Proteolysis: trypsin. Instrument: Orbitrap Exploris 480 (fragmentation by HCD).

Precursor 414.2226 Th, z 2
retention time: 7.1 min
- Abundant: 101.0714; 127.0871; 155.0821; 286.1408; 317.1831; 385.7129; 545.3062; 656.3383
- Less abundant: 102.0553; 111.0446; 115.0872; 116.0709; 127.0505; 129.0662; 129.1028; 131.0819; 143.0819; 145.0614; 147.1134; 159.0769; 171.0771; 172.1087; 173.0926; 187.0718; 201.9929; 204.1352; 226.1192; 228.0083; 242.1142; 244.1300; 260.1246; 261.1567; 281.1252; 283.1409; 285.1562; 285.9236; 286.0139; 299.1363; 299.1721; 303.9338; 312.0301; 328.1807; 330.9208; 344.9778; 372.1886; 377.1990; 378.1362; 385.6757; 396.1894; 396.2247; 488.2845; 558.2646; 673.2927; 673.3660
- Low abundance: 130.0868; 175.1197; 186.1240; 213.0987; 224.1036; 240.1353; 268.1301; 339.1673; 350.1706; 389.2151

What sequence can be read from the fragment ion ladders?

The precursor m/z of 414.2226 at charge 2+ translates to a neutral mass of 826.431 Da.

y series from the C-terminal end, starting value H2O + H+ (19.018):
y1 147.1134: +128.0956 = K
y2 204.1352: +57.0218 = G
y3 261.1567: +57.0215 = G
y4 389.2151: +128.0584 = Q
y5 488.2845: +99.0694 = V
y6 545.3062: +57.0217 = G
y7 673.3660: +128.0598 = Q
Taking the last y ion from MH+ leaves 154.07 = a gap that may be G + P (this step gives no order)

b series, read from the N-terminus, starting from a proton (1.007):
b2 155.0821: +154.0748 = a gap that may be G + P (this step gives no order)
b3 283.1409: +128.0588 = Q

Putting the steps together: {154.0748}QGVQGGK. This is not a full sequence.

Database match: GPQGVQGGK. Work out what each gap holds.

154.0748 = GP (calculated 154.074)
Whole peptide: calculated 826.430 Da, measured 826.431.

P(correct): 99%
Annotated peaks:
m/z 101.0714: imm Q
m/z 127.0871: a2
m/z 129.1028: y1-H2O
m/z 130.0868: y1-NH3
m/z 147.1134: y1
m/z 155.0821: b2
m/z 186.1240: y2-H2O
m/z 204.1352: y2
m/z 226.1192: int. PQ
m/z 244.1300: y3-NH3
m/z 261.1567: y3
m/z 283.1409: b3
m/z 285.1562: int. QGV
m/z 372.1886: y4-NH3
m/z 377.1990: y8-NH3^2+
m/z 385.7129: y8^2+
m/z 389.2151: y4
m/z 488.2845: y5
m/z 545.3062: y6
m/z 656.3383: y7-NH3
m/z 673.3660: y7